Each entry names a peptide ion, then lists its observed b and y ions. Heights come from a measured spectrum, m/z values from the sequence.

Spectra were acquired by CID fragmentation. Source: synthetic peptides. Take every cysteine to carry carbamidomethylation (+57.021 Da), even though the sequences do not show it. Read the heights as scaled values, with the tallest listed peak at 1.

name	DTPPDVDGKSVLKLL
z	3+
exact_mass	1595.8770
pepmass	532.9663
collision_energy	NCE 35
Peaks
187.144  0.05 y3++
217.082  0.16 b2
245.186  0.04 y2
293.220  0.01 y5++
314.135  0.03 b3
373.281  0.02 y3
411.187  0.07 b4
429.295  0.17 y8++
463.217  0.04 b9++
486.365  0.11 y4
506.733  0.11 b10++
526.214  0.13 b5
536.342  0.03 y10++
556.267  0.06 b11++
585.433  0.03 y5
593.856  0.04 y11++
625.283  0.02 b6
642.382  0.56 y12++
672.465  0.08 y6
676.856  0.11 b13++
690.909  1.00 y13++
733.398  0.49 b14++
740.310  0.02 b7
741.432  0.03 y14++
797.331  0.02 b8
800.560  0.01 y7
857.582  0.01 y8
925.426  0.01 b9
972.609  0.01 y9
1012.458  0.01 b10
1111.527  0.01 b11
1224.611  0.01 b12
$$$$

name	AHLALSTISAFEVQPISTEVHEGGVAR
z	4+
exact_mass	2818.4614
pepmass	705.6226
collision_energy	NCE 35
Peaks
209.103  0.01 b2
230.137  0.01 y5++
242.461  0.01 y7+++
246.156  0.01 y2
297.174  0.01 b6++
318.498  0.01 y9+++
322.187  0.01 b3
345.224  0.01 y3
352.181  0.01 y10+++
363.188  0.01 y7++
381.191  0.01 y11+++
393.224  0.01 b4
402.246  0.01 y4
404.240  0.02 b8++
412.722  0.01 y8++
418.886  0.01 y12+++
447.756  0.04 b9++
451.237  0.06 y13+++
459.267  0.01 y5
477.244  0.01 y9++
483.274  0.04 b10++
493.923  0.03 y14+++
506.309  0.02 b5
526.946  0.05 y15+++
527.767  0.03 y10++
556.809  0.06 b11++
569.960  0.02 y16+++
571.283  0.06 y11++
588.310  0.02 y6
593.341  0.01 b6
618.983  0.18 y17+++
621.330  0.16 b12++
627.826  0.04 y12++
642.662  0.05 y18+++
670.864  0.18 b13++
671.673  0.09 y19+++
676.352  1.00 y13++
694.388  0.03 b7
725.369  0.07 y7
734.893  0.18 b14++
740.381  0.55 y14++
743.050  0.01 y21+++
744.727  0.01 b21+++
783.420  0.01 b15++
789.915  0.71 y15++
806.748  0.01 b23+++
807.472  0.06 b8
809.755  0.01 y23+++
824.437  0.01 y8
825.755  0.01 b24+++
854.437  0.41 y16++
871.129  0.01 y25+++
882.457  0.01 b26+++
883.478  0.02 b17++
894.504  0.03 b9
916.815  0.01 y26+++
927.971  0.66 y17++
963.489  0.11 y18++
965.541  0.08 b10
998.523  0.02 b19++
1007.005  0.18 y19++
1048.057  0.01 b20++
1054.528  0.01 y10
1063.547  0.01 y20++
1112.610  0.03 b11
1116.587  0.02 b21++
1141.560  0.01 y11
1209.619  0.01 b23++
1241.652  0.04 b12
1254.644  0.01 y12
1340.721  0.02 b13
1351.696  0.01 y13
1468.779  0.01 b14
$$$$

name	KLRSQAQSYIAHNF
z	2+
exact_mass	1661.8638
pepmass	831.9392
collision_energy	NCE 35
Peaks
280.129  0.02 y2
398.287  0.02 b3
406.741  0.01 b7++
417.188  0.16 y3
426.206  0.01 y7++
450.257  0.01 b8++
485.319  0.01 b4
488.225  0.10 y4
490.235  0.01 y8++
531.788  0.01 b9++
588.330  0.02 b10++
601.309  0.06 y5
613.378  0.04 b5
623.849  0.04 b11++
633.299  0.01 y11++
684.415  0.08 b6
692.378  0.75 b12++
711.350  0.05 y12++
749.400  1.00 b13++
764.373  0.05 y6
767.892  0.07 y13++
812.474  0.11 b7
851.405  0.04 y7
899.506  0.03 b8
979.463  0.02 y8
1050.500  0.03 y9
1062.569  0.14 b9
1175.653  0.39 b10
1178.559  0.01 y10
1246.690  0.48 b11
1265.591  0.03 y11
1383.749  0.03 b12
1421.692  0.01 y12
1534.776  0.01 y13
$$$$

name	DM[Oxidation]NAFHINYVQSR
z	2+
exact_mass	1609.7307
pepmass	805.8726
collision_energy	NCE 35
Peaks
262.151  0.04 y2
263.070  0.03 b2
377.113  0.06 b3
383.696  0.01 y6++
390.210  0.12 y3
423.184  0.01 b7++
440.238  0.01 y7++
448.150  0.20 b4
480.206  0.01 b8++
489.278  0.15 y4
508.767  0.08 y8++
582.301  0.07 y9++
595.218  0.08 b5
617.820  0.06 y10++
652.341  0.17 y5
674.841  0.14 y11++
675.301  0.17 b11++
718.817  0.02 b12++
732.277  0.28 b6
748.359  1.00 y12++
766.384  0.81 y6
845.361  0.27 b7
879.468  0.49 y7
959.404  0.07 b8
1016.527  0.87 y8
1122.467  0.07 b9
1163.596  0.44 y9
1221.536  0.11 b10
1234.633  0.06 y10
1348.676  0.04 y11
1349.594  0.06 b11
1436.626  0.02 b12
$$$$

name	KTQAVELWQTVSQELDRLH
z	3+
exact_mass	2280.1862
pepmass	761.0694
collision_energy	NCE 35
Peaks
213.135  0.01 y3++
215.126  0.01 b4++
230.150  0.02 b2
269.161  0.02 y2
327.190  0.01 y5++
329.182  0.01 b6++
358.208  0.01 b3
391.711  0.01 y6++
425.262  0.21 y3
429.246  0.03 b4
455.741  0.01 y7++
478.764  0.02 b8++
499.257  0.06 y8++
528.314  0.11 b5
540.289  0.13 y4
542.793  0.02 b9++
548.791  0.03 y9++
593.317  0.05 b10++
599.315  0.06 y10++
653.373  0.17 y5
657.357  0.05 b6
663.344  0.04 y11++
686.367  0.02 b12++
756.384  0.01 y12++
770.441  0.11 b7
782.416  0.16 y6
812.926  0.10 y13++
814.918  0.04 b14++
871.460  0.01 b15++
877.447  0.22 y14++
910.474  0.11 y7
926.981  0.21 y15++
928.973  0.06 b16++
956.520  0.13 b8
962.500  0.30 y16++
997.506  0.46 y8
1007.024  0.23 b17++
1026.529  0.29 y17++
1063.566  0.84 b18++
1077.053  1.00 y18++
1084.579  0.07 b9
1096.575  0.08 y9
1185.626  0.04 b10
1197.622  0.10 y10
1284.695  0.06 b11
1325.681  0.02 y11
1371.727  0.02 b12
1499.785  0.01 b13
1511.760  0.01 y12
1624.844  0.01 y13
1628.828  0.01 b14
1741.912  0.01 b15
1753.887  0.01 y14
1852.955  0.01 y15
1856.939  0.01 b16
$$$$

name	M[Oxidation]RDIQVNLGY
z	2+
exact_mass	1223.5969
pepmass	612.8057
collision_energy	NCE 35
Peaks
182.081  0.06 y1
239.103  0.07 y2
304.144  0.01 b2
330.660  0.01 b5++
352.187  0.05 y3
380.195  0.01 b6++
419.171  0.01 b3
437.216  0.15 b7++
466.230  0.12 y4
493.758  1.00 b8++
522.269  0.38 b9++
532.255  0.05 b4
539.288  0.01 y9++
565.298  0.06 y5
660.313  0.09 b5
693.357  0.02 y6
759.382  0.18 b6
806.441  0.01 y7
873.425  0.18 b7
921.468  0.01 y8
986.509  0.23 b8
1043.530  0.05 b9
1077.569  0.01 y9
$$$$

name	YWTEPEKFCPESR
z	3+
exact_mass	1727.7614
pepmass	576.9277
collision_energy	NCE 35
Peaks
175.119  0.01 y1
244.627  0.03 y4++
262.151  0.03 y2
324.642  0.01 y5++
350.150  0.21 b2
391.194  0.05 y3
398.176  0.02 y6++
451.198  0.04 b3
462.224  0.06 y7++
467.719  0.01 b7++
488.246  0.16 y4
526.745  0.02 y8++
541.253  0.04 b8++
575.271  0.02 y9++
580.240  0.01 b4
621.268  0.04 b9++
639.793  0.09 y10++
648.277  0.04 y5
690.317  1.00 y11++
734.316  0.05 b11++
777.832  0.01 b12++
783.356  0.04 y12++
795.345  0.04 y6
806.336  0.01 b6
923.440  0.02 y7
934.430  0.01 b7
1081.499  0.01 b8
1149.536  0.01 y9
1241.530  0.01 b9
$$$$

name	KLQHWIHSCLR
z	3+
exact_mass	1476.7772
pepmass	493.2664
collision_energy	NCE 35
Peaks
175.119  0.21 y1
185.626  0.01 b3++
242.186  0.07 b2
254.156  0.02 b4++
268.136  0.04 y4++
288.203  0.05 y2
336.666  0.34 y5++
347.195  0.12 b5++
370.245  0.04 b3
393.208  0.11 y6++
403.737  0.14 b6++
448.234  0.17 y3
472.267  0.67 b7++
486.248  0.24 y7++
507.304  0.18 b4
515.783  0.04 b8++
535.266  0.49 y4
554.777  0.35 y8++
618.806  0.20 y9++
652.340  0.07 b10++
672.325  0.51 y5
675.348  1.00 y10++
693.383  0.11 b5
785.409  0.09 y6
806.467  0.16 b6
971.488  0.04 y7
1108.547  0.02 y8
$$$$